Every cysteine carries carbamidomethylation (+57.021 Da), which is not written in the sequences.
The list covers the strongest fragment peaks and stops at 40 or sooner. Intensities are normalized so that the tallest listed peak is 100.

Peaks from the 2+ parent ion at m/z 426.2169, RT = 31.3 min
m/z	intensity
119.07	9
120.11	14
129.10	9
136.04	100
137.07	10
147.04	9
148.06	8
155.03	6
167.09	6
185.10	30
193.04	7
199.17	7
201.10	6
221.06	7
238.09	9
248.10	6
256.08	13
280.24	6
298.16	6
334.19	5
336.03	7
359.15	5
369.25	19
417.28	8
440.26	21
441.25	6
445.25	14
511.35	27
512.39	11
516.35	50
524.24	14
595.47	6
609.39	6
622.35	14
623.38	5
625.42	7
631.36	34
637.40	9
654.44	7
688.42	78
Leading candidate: YGDAFIR[+10.0083]
ID confidence: 0.99
Alternative assignments: none in contention
PTMs: a heavy SILAC label on R7
Calculated monoisotopic mass: 850.4213 Da
Error: -2.4 ppm
Share of listed intensity explained: 43%
Bond coverage: 6 of 6
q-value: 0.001
Protein match: U6 snRNA-associated Sm-like protein LSm6 (LSM6, P62312)
Residues: 60-66
Species: Homo sapiens
Neutral mass: 850.419 Da
Residues whose order the peaks leave open: none
Peak labels:
119.07	9	none
120.11	14	imm(F)
129.10	9	none
136.04	100	none
137.07	10	none
147.04	9	none
148.06	8	none
155.03	6	none
167.09	6	y(1)-H2O
185.10	30	y(1)
193.04	7	a(2)
199.17	7	none
201.10	6	none
221.06	7	b(2)
238.09	9	none
248.10	6	none
256.08	13	none
280.24	6	y(2)-H2O
298.16	6	y(2)
334.19	5	none
336.03	7	b(3)
359.15	5	none
369.25	19	none
417.28	8	prec-H2O(2+)
440.26	21	none
441.25	6	none
445.25	14	y(3)
511.35	27	none
512.39	11	none
516.35	50	y(4)
524.24	14	none
595.47	6	none
609.39	6	none
622.35	14	none
623.38	5	none
625.42	7	none
631.36	34	y(5)
637.40	9	none
654.44	7	none
688.42	78	y(6)

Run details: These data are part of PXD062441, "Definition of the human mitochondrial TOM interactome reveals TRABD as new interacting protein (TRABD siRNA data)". Biological source: Homo sapiens. Digestion of the proteins employed trypsin. The fragmentation method was HCD, and the measurements were made on Orbitrap Ascend. Low-resolution MS/MS; allow 0.5 m/z on fragment masses.